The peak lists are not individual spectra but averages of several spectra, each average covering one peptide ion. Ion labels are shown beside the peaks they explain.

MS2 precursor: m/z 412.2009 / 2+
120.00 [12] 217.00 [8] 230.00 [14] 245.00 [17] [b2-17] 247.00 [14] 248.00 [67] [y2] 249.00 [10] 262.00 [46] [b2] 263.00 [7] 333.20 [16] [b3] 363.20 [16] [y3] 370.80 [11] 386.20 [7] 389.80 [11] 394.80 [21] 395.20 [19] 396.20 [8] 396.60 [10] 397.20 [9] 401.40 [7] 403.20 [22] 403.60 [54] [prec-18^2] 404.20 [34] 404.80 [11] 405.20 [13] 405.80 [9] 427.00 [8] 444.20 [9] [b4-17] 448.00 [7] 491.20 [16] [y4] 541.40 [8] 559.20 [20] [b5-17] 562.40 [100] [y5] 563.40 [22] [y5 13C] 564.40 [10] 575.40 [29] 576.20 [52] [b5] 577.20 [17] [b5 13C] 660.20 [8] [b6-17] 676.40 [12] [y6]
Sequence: FNAQDTK (prob. 99%)
Molecular formula: C35H54N10O13
Theoretical neutral mass: 822.3872 Da
Order not shown by the fragments: T6-K7

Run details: Derived from Danio rerio. Fragmentation type: CID. Low-resolution MS/MS; allow 0.5 m/z on fragment masses.